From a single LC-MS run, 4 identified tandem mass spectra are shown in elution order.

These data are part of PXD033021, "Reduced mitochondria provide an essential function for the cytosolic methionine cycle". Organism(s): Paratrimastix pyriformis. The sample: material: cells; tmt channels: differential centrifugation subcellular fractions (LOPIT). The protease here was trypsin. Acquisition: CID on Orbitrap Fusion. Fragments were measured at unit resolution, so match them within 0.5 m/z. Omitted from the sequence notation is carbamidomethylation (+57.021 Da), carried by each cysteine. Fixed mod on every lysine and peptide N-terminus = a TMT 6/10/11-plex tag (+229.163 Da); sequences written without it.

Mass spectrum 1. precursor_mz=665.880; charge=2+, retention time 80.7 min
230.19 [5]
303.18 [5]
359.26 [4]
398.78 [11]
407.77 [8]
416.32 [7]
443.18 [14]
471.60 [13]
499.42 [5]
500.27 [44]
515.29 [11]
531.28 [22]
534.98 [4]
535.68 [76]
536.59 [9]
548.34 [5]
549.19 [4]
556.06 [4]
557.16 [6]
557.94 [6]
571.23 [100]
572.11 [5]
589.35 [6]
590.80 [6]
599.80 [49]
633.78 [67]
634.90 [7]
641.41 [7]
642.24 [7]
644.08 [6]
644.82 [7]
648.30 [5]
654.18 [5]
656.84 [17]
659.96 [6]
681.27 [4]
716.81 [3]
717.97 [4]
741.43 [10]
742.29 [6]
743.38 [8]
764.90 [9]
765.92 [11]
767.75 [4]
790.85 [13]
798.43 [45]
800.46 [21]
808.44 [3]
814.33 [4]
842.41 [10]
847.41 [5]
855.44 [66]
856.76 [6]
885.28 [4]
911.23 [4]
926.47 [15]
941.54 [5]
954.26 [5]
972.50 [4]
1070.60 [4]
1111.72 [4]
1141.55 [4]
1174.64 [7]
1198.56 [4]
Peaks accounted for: 800.46 is y8; 972.50 is y10 +GD; 359.26 is b1 +E; 416.32 is b2 +G; 531.28 is b3 +D; 743.38 is b5 +LV; 842.41 is b6 +V; 941.54 is b7 +V; 656.84 is prec-H2O(2+)
Sequence: EGDLVVVGASR
Probability correct: 95%
PTMs: only the fixed ones
Taxon: Paratrimastix pyriformis

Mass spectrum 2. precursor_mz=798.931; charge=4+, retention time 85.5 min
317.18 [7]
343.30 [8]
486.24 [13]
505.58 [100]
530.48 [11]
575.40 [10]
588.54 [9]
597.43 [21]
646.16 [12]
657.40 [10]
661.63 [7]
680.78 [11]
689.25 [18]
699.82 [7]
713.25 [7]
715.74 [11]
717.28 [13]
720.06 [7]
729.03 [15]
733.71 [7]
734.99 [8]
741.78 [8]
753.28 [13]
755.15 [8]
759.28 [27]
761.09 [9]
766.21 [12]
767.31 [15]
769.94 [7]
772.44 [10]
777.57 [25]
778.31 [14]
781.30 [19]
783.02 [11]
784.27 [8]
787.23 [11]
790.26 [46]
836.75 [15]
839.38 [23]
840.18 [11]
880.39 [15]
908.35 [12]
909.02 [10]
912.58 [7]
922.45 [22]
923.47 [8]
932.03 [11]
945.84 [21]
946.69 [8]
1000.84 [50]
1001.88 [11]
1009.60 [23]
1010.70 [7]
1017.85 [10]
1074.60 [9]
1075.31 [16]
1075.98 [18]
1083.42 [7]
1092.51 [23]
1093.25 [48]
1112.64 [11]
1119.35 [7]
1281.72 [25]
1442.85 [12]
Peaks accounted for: 912.58 is y7; 1009.60 is y8 +P; 505.58 is y8(2+); 597.43 is y10(2+) +PS; 922.45 is y24(3+); 530.48 is b7(2+); 836.75 is b13(2+); 880.39 is b14(2+) +S; 908.35 is b15(2+) +G; 1000.84 is b17(2+) +PS; 1092.51 is b19(2+) +PS; 1083.42 is b19-H2O(2+); 1010.70 is y8 isotope
Sequence: AAGAAMKPEPASMSGPSPSPPPAEAAK
Probability correct: 90%
PTMs: only the fixed ones
Taxon: Paratrimastix pyriformis

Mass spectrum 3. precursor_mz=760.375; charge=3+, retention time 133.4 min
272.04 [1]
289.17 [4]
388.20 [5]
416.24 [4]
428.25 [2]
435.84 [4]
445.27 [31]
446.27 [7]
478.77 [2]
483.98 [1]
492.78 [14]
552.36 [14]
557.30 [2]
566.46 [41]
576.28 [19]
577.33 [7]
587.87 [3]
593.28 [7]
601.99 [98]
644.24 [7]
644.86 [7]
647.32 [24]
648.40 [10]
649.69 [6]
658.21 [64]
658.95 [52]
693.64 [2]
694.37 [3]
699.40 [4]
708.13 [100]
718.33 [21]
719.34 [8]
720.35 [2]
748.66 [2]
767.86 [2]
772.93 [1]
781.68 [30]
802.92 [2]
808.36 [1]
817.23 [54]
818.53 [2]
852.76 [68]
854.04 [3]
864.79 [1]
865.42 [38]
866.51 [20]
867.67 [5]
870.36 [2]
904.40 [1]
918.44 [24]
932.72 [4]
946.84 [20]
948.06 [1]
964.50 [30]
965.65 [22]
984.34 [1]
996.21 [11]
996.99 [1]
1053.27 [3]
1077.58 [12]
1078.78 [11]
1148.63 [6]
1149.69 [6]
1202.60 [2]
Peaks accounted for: 289.17 is y2 +NR; 445.27 is y4 +GV; 576.28 is y5 +M; 647.32 is y6 +A; 718.33 is y7 +A; 865.42 is y8 +F; 964.50 is y9 +V; 1077.58 is y10 +I; 1148.63 is y11 +A; 932.72 is y17(2+); 416.24 is b2 +AD; 870.36 is b6; 435.84 is b6(2+); 492.78 is b7(2+) +N; 566.46 is b8(2+) +F; 1202.60 is b9 +A; 601.99 is b9(2+); 658.21 is b10(2+) +I; 708.13 is b11(2+) +V; 781.68 is b12(2+) +F; 817.23 is b13(2+) +A; 852.76 is b14(2+) +A; 946.84 is b16(2+) +MG; 996.21 is b17(2+) +V; 1053.27 is b18(2+) +N; 446.27 is y4 isotope; 577.33 is y5 isotope; 719.34 is y7 isotope; 866.51 is y8 isotope; 965.65 is y9 isotope
Sequence: ADSHDDNFAIVFAAMGVNR
Probability correct: 99%
PTMs: only the fixed ones
Taxon: Paratrimastix pyriformis

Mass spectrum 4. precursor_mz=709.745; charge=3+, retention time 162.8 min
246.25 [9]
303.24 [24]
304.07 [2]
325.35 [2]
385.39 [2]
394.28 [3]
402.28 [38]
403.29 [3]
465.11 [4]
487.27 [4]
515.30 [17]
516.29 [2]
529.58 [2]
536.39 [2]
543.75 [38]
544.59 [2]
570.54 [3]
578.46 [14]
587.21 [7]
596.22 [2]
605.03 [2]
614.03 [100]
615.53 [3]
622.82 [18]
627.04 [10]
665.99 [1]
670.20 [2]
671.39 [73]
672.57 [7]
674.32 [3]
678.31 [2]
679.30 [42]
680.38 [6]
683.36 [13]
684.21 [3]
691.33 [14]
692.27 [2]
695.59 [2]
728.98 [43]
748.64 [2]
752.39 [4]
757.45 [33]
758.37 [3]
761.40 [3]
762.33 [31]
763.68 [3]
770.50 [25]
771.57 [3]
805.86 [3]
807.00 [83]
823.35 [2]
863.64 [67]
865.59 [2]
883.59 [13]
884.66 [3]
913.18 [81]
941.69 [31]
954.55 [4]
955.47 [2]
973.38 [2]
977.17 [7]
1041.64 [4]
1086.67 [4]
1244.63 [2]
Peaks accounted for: 303.24 is y3 +GAR; 402.28 is y4 +V; 515.30 is y5 +L; 671.39 is y7 +GV; 770.50 is y8 +V; 883.59 is y9 +L; 954.55 is y10 +A; 1041.64 is y11 +S; 683.36 is y14(2+) +PNL; 691.33 is b4; 762.33 is b5 +A; 973.38 is b7 +PN; 1086.67 is b8 +L; 543.75 is b8(2+); 587.21 is b9(2+) +S; 1244.63 is b10 +A; 622.82 is b10(2+); 679.30 is b11(2+) +L; 728.98 is b12(2+) +V; 757.45 is b13(2+) +G; 807.00 is b14(2+) +V; 863.64 is b15(2+) +L; 913.18 is b16(2+) +V; 941.69 is b17(2+) +G; 977.17 is b18(2+) +A; 752.39 is y8-H2O; 614.03 is b10-H2O(2+); 246.25 is y2 or b2(2+); 403.29 is y4 isotope; 516.29 is y5 isotope; 672.57 is y7 isotope; 692.27 is b4 isotope; 771.57 is y8 isotope; 884.66 is y9 isotope
Sequence: M(ox)NTVAPNLSALVGVLVGAR
Probability correct: 99%
PTMs: oxidation on M1
Taxon: Paratrimastix pyriformis